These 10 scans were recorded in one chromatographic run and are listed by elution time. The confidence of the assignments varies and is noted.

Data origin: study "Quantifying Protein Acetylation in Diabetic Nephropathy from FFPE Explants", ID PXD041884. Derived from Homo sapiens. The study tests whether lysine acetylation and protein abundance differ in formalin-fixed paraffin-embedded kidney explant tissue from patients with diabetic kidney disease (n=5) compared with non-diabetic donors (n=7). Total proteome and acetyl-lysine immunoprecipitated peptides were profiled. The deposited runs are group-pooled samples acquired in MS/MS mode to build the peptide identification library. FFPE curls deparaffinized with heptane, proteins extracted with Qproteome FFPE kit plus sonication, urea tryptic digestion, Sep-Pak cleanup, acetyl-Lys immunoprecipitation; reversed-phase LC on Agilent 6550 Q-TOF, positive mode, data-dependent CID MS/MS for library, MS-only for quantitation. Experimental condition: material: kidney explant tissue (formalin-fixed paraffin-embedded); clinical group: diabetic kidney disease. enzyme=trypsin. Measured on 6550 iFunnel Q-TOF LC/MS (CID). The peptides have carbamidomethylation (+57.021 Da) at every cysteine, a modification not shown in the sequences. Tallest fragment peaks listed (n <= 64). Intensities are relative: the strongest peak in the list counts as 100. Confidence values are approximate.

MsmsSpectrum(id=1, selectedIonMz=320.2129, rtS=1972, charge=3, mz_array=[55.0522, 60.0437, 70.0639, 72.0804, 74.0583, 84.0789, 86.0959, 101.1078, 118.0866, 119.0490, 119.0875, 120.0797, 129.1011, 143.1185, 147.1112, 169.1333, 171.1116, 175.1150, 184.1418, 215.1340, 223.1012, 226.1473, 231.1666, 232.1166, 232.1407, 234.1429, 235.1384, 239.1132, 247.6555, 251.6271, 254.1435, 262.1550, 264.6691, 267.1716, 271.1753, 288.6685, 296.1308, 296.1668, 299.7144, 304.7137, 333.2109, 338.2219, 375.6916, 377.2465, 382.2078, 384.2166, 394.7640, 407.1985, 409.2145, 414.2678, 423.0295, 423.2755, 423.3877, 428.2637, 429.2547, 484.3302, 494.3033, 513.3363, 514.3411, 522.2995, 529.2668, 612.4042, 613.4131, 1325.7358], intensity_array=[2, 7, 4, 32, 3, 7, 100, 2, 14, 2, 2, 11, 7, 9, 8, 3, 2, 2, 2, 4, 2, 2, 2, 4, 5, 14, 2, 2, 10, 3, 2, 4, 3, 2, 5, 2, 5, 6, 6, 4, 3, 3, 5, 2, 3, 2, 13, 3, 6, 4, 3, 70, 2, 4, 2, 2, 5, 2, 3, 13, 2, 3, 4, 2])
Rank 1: LGLK(me)SLVSK
Confidence in the match: 45%
Not ruled out: LGIK(me)SLVSK (confidence 45%)
Fragment ions for the first candidate: 147.1112 = y1 +K, 74.0583 = y1++, 234.1429 = y2 +S, 333.2109 = y3 +V, 338.2219 = y6++ +K(me)SL, 394.7640 = y7++ +L, 423.2755 = y8++ +G, 171.1116 = b2 +LG, 513.3363 = b5 +LK(me)S, 129.1011 = y1-H2O, 215.1340 = y4-NH3++, 414.2678 = y8-H2O++, 143.1185 = a2, 60.0437 = immonium S, 72.0804 = immonium V, 84.0789 = immonium K-NH3, 86.0959 = immonium L/I, 101.1078 = immonium K

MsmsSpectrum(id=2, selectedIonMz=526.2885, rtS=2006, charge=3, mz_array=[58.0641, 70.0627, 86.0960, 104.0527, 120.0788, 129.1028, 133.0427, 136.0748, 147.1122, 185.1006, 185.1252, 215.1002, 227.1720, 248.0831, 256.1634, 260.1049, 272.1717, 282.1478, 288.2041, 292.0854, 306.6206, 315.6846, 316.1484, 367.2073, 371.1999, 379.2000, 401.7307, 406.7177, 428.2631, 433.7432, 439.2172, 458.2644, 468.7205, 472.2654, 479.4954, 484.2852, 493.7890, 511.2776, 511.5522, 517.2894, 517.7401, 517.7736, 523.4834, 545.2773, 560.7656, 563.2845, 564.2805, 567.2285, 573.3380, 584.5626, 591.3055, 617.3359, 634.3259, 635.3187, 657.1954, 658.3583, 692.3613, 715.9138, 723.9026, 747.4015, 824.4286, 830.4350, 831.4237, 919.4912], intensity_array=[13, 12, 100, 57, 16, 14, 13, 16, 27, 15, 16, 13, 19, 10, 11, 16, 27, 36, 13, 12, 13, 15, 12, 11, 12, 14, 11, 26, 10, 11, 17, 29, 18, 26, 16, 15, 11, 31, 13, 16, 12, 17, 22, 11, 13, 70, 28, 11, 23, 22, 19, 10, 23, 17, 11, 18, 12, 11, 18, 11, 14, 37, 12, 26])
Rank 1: MQK(me)E(me)ITALAPSTMK
Confidence in the match: 90%
Monoisotopic mass: 1575.8364 Da
Cleavages seen: 8 of 13
Fragment ions: 147.1122 = y1 +K, 379.2000 = y3 +TM, 563.2845 = y5 +PS, 282.1478 = y5++, 634.3259 = y6 +A, 747.4015 = y7 +L, 919.4912 = y9 +TA, 260.1049 = b2 +MQ, 545.2773 = b4 +K(me)E(me), 658.3583 = b5 +I, 830.4350 = b7 +TA, 472.2654 = b8++ +L, 129.1028 = y1-H2O, 371.1999 = b6-H2O++, 406.7177 = b7-H2O++, 591.3055 = b11-NH3++, 256.1634 = int ALA, 70.0627 = immonium P, 86.0960 = immonium L/I, 104.0527 = immonium M

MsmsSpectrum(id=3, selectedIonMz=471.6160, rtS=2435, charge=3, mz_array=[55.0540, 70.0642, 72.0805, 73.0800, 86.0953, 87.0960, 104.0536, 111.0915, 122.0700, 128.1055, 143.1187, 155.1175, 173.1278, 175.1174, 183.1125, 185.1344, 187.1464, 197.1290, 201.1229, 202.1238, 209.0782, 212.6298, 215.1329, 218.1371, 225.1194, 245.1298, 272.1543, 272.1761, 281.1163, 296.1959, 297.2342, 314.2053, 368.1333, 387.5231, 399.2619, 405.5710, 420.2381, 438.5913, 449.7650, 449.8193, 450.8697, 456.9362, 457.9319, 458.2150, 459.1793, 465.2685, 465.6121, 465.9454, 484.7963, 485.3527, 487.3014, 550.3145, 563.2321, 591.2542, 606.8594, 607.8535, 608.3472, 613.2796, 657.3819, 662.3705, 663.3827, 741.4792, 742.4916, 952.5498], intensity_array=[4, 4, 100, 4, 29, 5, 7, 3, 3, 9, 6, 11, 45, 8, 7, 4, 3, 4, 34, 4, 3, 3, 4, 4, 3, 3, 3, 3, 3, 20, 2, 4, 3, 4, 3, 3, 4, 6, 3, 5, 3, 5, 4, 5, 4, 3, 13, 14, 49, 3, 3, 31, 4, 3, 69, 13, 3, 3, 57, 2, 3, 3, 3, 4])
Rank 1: none found

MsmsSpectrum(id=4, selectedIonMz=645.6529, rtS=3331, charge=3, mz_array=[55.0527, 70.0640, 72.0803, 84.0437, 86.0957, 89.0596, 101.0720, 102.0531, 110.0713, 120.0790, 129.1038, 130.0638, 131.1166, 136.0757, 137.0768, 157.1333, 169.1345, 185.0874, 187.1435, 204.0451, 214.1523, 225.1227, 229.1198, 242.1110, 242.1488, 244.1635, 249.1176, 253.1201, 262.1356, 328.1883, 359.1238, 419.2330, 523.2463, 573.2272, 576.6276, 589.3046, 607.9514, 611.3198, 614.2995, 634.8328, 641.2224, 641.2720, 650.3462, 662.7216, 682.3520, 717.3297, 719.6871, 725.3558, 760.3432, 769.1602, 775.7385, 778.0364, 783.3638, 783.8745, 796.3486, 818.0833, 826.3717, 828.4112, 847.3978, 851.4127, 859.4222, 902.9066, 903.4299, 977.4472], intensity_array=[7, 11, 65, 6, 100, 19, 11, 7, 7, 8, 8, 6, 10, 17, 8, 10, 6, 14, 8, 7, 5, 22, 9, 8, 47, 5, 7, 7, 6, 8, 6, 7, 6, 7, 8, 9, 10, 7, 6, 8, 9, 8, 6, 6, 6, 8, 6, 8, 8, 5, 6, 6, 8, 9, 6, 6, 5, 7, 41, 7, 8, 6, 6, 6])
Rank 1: LQQELDDLVVDLDNQR and a sodium ion in place of a proton (+21.982 Da), position not fixed by the fragments
Confidence in the match: 30%
Fragment ions: 760.3432 = y6, 859.4222 = y7 +V, 783.3638 = y13++, 847.3978 = y14++ +Q, 607.9514 = y15+++ +Q, 242.1488 = b2 +LQ, 977.4472 = b8, 902.9066 = y15-NH3++, 225.1227 = b2-NH3, 214.1523 = a2, 72.0803 = immonium V, 84.0437 = immonium Q-NH3, 86.0957 = immonium L/I

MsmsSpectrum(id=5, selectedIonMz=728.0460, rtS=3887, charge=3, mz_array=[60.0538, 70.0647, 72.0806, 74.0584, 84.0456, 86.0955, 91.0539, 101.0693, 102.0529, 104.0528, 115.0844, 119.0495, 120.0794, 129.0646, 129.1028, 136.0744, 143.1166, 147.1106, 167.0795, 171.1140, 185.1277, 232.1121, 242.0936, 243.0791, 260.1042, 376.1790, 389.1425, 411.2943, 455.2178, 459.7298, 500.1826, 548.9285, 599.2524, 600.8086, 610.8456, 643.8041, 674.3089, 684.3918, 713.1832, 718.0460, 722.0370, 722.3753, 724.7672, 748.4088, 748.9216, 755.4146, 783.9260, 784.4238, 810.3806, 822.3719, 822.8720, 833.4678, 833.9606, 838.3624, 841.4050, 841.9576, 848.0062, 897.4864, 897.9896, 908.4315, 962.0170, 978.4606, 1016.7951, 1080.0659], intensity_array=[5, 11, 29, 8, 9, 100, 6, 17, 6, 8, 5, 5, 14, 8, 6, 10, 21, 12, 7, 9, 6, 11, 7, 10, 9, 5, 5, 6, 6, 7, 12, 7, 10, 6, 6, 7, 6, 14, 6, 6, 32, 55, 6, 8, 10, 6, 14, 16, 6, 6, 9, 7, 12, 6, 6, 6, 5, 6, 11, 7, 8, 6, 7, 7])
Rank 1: QMEQVAQFLK(me)AAEDYGVIK
Confidence in the match: 25%
Not ruled out: QMEQVAQFLKAAE(me)DYGVIK (confidence 5%); QMEQVAQFLKAAED(me)YGVIK (confidence 5%)
Fragment ions for the first candidate: 147.1106 = y1 +K, 610.8456 = y11++, 684.3918 = y12++ +F, 748.4088 = y13++ +Q, 783.9260 = y14++ +A, 833.4678 = y15++ +V, 897.4864 = y16++ +Q, 962.0170 = y17++ +E, 260.1042 = b2 +QM, 389.1425 = b3 +E, 129.1028 = y1-H2O, 242.0936 = b2-H2O, 243.0791 = b2-NH3, 500.1826 = b4-NH3, 599.2524 = b5-NH3, 600.8086 = b10-NH3++, 101.0693 = a1, 232.1121 = a2, 722.0370 = precursor-H2O+++, 722.3753 = precursor-NH3+++, 143.1166 = int VA-CO, 171.1140 = int VA, 72.0806 = immonium V, 86.0955 = immonium L/I, 104.0528 = immonium M, 120.0794 = immonium F, 136.0744 = immonium Y, 784.4238 = y14++ M+1, 897.9896 = y16++ M+1

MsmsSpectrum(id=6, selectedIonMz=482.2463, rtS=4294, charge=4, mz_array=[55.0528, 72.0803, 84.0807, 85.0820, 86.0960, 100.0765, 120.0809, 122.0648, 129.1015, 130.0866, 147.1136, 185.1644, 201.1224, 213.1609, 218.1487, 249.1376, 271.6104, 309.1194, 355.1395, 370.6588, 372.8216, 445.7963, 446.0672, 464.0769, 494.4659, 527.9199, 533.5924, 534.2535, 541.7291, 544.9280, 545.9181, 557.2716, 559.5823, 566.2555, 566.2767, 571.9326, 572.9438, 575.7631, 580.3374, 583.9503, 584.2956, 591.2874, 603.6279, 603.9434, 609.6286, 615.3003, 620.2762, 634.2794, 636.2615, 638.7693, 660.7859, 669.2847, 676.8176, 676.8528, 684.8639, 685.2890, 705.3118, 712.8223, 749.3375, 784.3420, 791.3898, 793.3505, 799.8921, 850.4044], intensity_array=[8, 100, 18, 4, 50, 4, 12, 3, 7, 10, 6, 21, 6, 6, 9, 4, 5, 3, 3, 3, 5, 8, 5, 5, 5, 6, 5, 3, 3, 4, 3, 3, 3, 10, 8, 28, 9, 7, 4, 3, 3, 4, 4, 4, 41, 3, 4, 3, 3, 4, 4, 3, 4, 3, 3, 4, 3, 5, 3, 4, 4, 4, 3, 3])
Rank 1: not identified

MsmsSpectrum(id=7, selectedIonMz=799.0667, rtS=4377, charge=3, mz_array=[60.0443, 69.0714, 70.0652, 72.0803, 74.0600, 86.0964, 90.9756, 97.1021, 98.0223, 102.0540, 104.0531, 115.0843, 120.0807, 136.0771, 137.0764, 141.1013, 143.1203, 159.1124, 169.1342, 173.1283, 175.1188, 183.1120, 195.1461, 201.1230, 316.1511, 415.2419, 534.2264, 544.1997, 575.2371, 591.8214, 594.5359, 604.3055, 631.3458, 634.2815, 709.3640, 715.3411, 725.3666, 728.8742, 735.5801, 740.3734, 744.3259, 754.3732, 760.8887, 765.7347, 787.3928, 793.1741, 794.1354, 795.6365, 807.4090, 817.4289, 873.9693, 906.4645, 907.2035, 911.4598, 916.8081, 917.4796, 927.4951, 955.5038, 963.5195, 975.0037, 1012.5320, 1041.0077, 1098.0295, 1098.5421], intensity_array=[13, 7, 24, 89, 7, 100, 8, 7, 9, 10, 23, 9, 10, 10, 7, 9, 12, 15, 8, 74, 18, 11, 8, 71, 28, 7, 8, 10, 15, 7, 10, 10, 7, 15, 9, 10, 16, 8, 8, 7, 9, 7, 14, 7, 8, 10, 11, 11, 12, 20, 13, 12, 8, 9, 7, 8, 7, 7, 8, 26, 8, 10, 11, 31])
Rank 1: SLDMDSIIAE(me)VKAQYEDIANR
Confidence in the match: 50%
Not ruled out: SLDMDSIIAEVK(me)AQYEDIANR (confidence 25%); SLDMDSIIAEVKAQYE(me)DIANR (confidence 5%); SLDMDSIIAEVKAQYED(me)IANR (confidence 5%)
Fragment ions for the first candidate: 175.1188 = y1 +R, 604.3055 = y10++, 725.3666 = y12++ +E(me)V, 760.8887 = y13++ +A, 817.4289 = y14++ +I, 873.9693 = y15++ +I, 917.4796 = y16++ +S, 975.0037 = y17++ +D, 1098.0295 = y19++ +DM, 201.1230 = b2 +SL, 316.1511 = b3 +D, 183.1120 = b2-H2O, 544.1997 = b5-H2O, 744.3259 = b7-H2O, 60.0443 = a1, 173.1283 = a2, 72.0803 = immonium V, 86.0964 = immonium L/I, 102.0540 = immonium E, 104.0531 = immonium M, 136.0771 = immonium Y

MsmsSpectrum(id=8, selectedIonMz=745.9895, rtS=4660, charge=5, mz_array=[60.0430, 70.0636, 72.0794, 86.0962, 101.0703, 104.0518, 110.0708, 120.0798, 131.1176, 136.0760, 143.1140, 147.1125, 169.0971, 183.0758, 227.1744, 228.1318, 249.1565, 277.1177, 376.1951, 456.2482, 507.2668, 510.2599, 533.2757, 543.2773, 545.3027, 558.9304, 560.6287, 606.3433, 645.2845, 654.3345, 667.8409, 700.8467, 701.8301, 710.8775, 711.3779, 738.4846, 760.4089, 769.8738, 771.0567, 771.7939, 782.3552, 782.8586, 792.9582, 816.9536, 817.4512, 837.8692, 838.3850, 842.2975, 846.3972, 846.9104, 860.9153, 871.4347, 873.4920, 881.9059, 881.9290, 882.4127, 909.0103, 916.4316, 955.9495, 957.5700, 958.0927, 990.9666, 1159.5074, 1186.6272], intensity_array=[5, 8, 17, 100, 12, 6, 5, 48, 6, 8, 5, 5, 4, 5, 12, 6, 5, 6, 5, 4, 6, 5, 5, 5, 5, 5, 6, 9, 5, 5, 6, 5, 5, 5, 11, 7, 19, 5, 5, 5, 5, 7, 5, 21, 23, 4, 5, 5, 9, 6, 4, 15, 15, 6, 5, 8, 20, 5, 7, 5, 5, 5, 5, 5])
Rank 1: no confident match

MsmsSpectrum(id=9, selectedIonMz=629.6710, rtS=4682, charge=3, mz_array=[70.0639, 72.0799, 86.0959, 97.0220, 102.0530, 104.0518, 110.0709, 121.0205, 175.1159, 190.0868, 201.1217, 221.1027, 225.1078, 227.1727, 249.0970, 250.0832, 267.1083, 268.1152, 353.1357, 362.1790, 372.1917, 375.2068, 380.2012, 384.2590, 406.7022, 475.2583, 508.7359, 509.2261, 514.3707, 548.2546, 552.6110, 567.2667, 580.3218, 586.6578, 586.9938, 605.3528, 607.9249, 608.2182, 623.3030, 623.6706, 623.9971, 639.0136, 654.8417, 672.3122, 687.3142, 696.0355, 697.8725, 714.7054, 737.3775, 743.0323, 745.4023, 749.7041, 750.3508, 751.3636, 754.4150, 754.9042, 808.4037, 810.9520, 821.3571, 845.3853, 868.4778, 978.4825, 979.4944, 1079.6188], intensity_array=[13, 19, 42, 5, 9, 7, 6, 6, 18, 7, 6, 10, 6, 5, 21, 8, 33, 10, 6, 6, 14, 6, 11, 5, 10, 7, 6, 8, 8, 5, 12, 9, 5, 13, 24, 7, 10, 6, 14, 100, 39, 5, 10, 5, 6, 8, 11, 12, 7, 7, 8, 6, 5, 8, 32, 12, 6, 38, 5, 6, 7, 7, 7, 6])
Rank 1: EHLLMALADLDELLIR plus a sodium ion in place of a proton (+21.982 Da), site not determined
Confidence in the match: 25%
Fragment ions: 175.1159 = y1 +R, 514.3707 = y4 +LLI, 697.8725 = y12++, 754.4150 = y13++ +L, 810.9520 = y14++ +L, 586.6578 = y15+++ +H, 267.1083 = b2 +EH, 508.7359 = b9++, 687.3142 = b12++ +LDE, 384.2590 = y3-NH3, 745.4023 = y13-H2O++, 249.0970 = b2-H2O, 362.1790 = b3-H2O, 475.2583 = b4-H2O, 102.0530 = a1, 623.6706 = precursor-H2O+++, 623.9971 = precursor-NH3+++, 227.1727 = int LL, 86.0959 = immonium L/I, 104.0518 = immonium M, 110.0709 = immonium H, 586.9938 = y15+++ M+1

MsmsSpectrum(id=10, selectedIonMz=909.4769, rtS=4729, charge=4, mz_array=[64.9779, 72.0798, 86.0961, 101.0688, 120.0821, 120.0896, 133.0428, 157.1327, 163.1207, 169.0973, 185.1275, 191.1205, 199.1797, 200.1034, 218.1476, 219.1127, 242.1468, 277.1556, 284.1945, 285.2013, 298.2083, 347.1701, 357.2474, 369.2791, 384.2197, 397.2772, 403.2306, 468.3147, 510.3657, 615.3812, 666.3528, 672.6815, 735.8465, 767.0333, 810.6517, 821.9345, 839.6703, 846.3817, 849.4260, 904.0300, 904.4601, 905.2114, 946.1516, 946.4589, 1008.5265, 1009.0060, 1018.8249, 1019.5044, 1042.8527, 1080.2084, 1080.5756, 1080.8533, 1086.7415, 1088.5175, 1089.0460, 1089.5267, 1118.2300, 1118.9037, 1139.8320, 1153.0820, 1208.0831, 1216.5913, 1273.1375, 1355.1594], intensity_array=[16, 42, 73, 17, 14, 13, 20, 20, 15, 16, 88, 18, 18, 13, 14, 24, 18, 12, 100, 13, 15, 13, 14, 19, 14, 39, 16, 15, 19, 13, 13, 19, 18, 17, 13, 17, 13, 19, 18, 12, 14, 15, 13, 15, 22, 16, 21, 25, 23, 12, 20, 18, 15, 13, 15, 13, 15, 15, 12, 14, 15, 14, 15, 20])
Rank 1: not identified